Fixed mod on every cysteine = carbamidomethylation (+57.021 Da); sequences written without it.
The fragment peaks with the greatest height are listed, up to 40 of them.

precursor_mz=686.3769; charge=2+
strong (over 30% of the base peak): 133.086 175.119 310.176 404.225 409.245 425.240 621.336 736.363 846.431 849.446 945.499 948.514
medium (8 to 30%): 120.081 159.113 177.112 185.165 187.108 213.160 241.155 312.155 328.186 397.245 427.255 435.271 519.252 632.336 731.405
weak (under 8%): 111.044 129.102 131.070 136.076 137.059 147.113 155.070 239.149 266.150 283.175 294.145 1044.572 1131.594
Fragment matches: 175.119: y1 | 404.225: y3 | 519.252: y4 | 632.336: y5 | 731.405: y6 | 846.431: y7 | 945.499: y8 | 1044.572: y9 | 1131.594: y10 | 241.155: b2 | 328.186: b3 | 427.255: b4 | 310.176: b3-H2O | 409.245: b4-H2O | 213.160: a2 | 159.113: VS-CO internal | 187.108: VS internal
Best hit: [+27.9949]-LVSVVDVIDQTR - 0.85 or none of these - 0.15
Molecular formula: C59H102N16O21; Measured neutral mass: 1370.739 Da; Residues the ladder does not order: L1-V2, Q10-T11

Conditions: The study covers Spodoptera frugiperda and Trichoplusia ni. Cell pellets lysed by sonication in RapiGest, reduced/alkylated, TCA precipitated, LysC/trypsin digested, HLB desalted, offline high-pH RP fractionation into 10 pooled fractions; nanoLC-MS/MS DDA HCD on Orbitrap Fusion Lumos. Experimental condition: strain: Sf21; material: cells; extract: tryptic peptides, high pH reversed-phase prefractionated; method: MaxQuant Andromeda peak list, HCD FTMS. Protease used: trypsin. Where isotope peaks gave a fragment's charge, it was converted to its singly charged m/z.